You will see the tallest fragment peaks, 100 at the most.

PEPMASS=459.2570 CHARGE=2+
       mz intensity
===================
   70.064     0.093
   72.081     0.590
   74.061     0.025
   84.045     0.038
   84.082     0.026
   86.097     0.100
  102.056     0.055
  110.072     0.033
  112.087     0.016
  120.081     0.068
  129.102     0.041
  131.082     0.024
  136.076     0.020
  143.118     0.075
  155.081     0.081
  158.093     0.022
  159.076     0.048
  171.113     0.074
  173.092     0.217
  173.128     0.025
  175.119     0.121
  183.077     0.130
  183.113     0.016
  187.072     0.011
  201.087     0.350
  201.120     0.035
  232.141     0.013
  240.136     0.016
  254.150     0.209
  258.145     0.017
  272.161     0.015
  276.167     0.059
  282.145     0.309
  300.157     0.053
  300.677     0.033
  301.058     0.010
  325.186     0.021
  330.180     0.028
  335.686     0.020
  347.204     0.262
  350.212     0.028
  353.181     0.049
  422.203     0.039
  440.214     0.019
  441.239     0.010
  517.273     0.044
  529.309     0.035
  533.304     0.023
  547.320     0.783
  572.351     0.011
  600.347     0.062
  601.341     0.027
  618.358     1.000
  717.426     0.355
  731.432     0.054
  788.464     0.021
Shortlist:
* EAVASLATR (confidence 99%)
Mods: none; Elemental formula: C38H68N12O14; Monoisotopic mass: 916.4978 Da; Share of listed intensity explained: 84%; Bonds covered: 7 of 8; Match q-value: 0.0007; Protein: FH1/FH2 domain-containing protein 3 (FHOD3, Q2V2M9); Position in protein: 708-716; Protein's organism: Homo sapiens; Precursor neutral mass: 916.499 Da
Peaks accounted for:
  175.119 y1
  276.167 y2
  347.204 y3
  547.320 y5
  618.358 y6
  717.426 y7
  788.464 y8
  201.087 b2
  300.157 b3
  158.093 y1-NH3
  330.180 y3-NH3
  529.309 y5-H2O
  600.347 y6-H2O
  300.677 y6-H2O++
  350.212 y7-H2O++
  183.077 b2-H2O
  282.145 b3-H2O
  353.181 b4-H2O
  440.214 b5-H2O
  102.056 a1
  173.092 a2
  272.161 a3
  131.082 internal-AS-CO
  143.118 internal-AV-CO
  159.076 internal-AS
  171.113 internal-AV
  240.136 internal-VAS-H2O
  258.145 internal-VAS
  72.081 imm. V
  74.061 imm. T
  84.045 imm. E-H2O
  86.097 imm. L/I
  112.087 imm. R-NH3

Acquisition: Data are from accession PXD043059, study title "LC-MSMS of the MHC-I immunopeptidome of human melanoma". The sample comes from Homo sapiens. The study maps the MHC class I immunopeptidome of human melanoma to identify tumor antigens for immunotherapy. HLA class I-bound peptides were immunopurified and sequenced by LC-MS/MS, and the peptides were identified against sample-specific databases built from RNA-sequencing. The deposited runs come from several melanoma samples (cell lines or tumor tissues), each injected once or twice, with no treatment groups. Sample conditions: extract: MHC class I immunoprecipitated peptides. Digestion protocol: none (no protease). MS/MS acquired on orbitrap.